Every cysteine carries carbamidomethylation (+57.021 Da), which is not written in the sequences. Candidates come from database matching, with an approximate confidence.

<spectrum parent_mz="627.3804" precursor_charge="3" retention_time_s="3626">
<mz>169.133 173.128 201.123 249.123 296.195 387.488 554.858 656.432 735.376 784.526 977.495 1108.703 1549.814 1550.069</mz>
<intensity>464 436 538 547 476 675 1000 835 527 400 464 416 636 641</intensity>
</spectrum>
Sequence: ISLMVLDPVQKPVITVK
ID confidence: 0.90
Mods: none; Share of listed intensity explained: 51%; Bonds covered: 4 of 16; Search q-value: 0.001; Measured neutral mass: 1879.119 Da; Order not fixed by the main ion series: I1-S2, L3-D7, P8-Q10, P12-K17
Matched peaks: 554.858 y10^2, 656.432 y6, 201.123 b2, 296.195 b3-18, 173.128 a2, 1108.703 y10, 784.526 y7

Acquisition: Taxon: Bos taurus. The study asks how infection with the parasite Theileria annulata changes the protein cargo of extracellular vesicles released by host cells. EV were isolated from a bovine lymphosarcoma cell line (BL20) and the same line infected in vitro with T. annulata (TBL20), with six biological replicates each, and compared by label-free proteomics. Recorded for this sample: strain: TBL20 (BL20 infected with Theileria annulata Hissar); material: extracellular vesicles from culture supernatant; treatment: Theileria annulata infection; time: 12 hours conditioning; medium: RPMI with 20% EV-depleted fetal calf serum; extract: ultracentrifugation EV pellet, tryptic digest. Proteins were digested with trypsin. Mass spectrometer: Q Exactive.